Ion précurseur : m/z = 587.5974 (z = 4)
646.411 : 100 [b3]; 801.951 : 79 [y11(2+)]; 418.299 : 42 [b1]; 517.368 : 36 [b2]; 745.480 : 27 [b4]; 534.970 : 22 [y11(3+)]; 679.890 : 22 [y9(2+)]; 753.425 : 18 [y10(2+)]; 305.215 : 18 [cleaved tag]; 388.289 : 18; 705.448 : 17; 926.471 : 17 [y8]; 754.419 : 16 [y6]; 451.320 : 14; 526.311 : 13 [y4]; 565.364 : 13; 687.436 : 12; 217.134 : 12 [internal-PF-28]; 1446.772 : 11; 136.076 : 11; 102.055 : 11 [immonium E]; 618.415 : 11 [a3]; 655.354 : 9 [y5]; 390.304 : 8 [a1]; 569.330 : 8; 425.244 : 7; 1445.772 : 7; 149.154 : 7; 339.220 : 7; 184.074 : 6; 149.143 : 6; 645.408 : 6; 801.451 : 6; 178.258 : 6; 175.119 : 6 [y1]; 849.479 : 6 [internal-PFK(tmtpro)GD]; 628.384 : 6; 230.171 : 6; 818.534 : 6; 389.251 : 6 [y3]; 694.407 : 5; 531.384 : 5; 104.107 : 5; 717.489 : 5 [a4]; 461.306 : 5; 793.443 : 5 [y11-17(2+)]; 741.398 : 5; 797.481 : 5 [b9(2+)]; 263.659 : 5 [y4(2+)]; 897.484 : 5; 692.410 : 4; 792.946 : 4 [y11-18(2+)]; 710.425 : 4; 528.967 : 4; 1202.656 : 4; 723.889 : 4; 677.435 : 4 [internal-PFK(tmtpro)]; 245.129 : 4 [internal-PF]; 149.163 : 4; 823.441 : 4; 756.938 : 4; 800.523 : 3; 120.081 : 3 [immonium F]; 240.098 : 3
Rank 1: (tmtpro)-IVEVPFK(tmtpro)GDVEHTIR
Assignment confidence: high
Share of listed intensity explained: 68%
Bond coverage: 12 of 14
Taxon: Mus musculus
Order taken from the database: G8-D9, T13-I14

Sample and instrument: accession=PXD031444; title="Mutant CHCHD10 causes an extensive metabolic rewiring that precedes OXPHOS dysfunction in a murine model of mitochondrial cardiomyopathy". Origin (species): Mus musculus. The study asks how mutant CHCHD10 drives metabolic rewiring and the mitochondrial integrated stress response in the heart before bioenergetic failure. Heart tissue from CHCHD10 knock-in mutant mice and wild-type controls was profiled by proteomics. Experimental condition: material: heart. Enzyme: trypsin. Spectra were recorded on Orbitrap Fusion Lumos using HCD fragmentation.